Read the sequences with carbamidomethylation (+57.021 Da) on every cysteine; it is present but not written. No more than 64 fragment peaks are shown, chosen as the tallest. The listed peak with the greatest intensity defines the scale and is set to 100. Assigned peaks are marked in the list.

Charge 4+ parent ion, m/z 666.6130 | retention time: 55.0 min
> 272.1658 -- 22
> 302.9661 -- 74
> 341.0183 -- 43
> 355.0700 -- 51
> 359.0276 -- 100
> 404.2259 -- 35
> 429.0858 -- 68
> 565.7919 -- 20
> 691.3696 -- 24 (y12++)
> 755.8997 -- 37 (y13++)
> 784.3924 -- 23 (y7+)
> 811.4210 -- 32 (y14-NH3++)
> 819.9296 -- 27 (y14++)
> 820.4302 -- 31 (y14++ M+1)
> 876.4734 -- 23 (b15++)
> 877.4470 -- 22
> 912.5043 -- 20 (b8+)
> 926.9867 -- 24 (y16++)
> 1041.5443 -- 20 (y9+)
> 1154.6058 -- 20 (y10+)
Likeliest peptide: QKLIAEQTLQENLIEKGSNLHEK, highly likely, 90%
Monoisotopic mass: 2662.4290 Da | Bonds covered: 9 of 22 | Source protein: Telomere-associated protein RIF1 (RIF1, Q5UIP0) | Precursor neutral mass: 2662.423 Da

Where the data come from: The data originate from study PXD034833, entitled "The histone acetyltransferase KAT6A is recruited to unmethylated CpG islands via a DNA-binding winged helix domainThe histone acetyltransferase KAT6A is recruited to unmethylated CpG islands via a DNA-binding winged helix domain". Source species: Homo sapiens. Sample conditions: strain: HEK293; material: cells; extract: FLAG immunoprecipitation. Cleaved with trypsin. Setup: Q Exactive HF, HCD.